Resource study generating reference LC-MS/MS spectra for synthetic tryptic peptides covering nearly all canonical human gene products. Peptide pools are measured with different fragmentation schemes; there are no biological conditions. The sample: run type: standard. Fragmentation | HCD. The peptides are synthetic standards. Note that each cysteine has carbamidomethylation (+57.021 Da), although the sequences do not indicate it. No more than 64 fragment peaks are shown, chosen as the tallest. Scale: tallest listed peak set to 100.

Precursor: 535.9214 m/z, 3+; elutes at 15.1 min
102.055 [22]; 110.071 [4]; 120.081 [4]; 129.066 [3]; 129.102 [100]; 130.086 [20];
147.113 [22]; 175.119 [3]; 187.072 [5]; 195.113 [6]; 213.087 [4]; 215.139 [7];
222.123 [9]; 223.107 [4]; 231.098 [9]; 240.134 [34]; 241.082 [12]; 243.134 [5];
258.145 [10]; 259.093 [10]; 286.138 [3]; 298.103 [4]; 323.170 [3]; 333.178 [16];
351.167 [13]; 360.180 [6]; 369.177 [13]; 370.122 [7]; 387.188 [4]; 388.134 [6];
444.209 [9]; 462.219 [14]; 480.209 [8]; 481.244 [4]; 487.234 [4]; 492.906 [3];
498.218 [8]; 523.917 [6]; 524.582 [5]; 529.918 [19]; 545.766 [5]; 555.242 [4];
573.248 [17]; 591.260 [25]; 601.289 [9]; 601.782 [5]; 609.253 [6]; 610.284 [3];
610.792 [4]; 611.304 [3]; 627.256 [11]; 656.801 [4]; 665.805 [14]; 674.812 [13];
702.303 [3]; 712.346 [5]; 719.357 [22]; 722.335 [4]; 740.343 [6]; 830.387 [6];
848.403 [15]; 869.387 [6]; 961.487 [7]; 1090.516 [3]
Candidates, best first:
1) EKEEELEKEEGEK: confident
Mods: none
Matched intensity: 83%
Precursor neutral mass: 1604.742 Da
Residues the ladder does not order: none
Assigned peaks: a1 (102.055) | y1-H2O (129.102) | y1-NH3 (130.086) | y1 (147.113) | internal-EG (187.072) | internal-EL-CO (215.139) | internal-EE-CO (231.098) | b2-H2O (240.134) | internal-EE-H2O (241.082) | internal-EL (243.134) | b2 (258.145) | internal-EE (259.093) | y3 (333.178) | y6(2+) (360.180) | b3-H2O (369.177) | internal-EEE-H2O (370.122) | b3 (387.188) | internal-EEE (388.134) | b7(2+) (444.209) | y4 (462.219) | y8(2+) (481.244) | y12(3+) (492.906) | b4-H2O (498.218) | prec-H2O(3+) (529.918) | y9(2+) (545.766) | y5-H2O (573.248) | y5 (591.260) | y10-H2O(2+) (601.289) | y10-NH3(2+) (601.782) | y10(2+) (610.284) | b5-H2O (627.256) | b11-H2O(2+) (656.801) | b11(2+) (665.805) | y11(2+) (674.812) | y6 (719.357) | b6-H2O (740.343) | y7-H2O (830.387) | y7 (848.403) | b7-H2O (869.387) | y8 (961.487) | y9 (1090.516)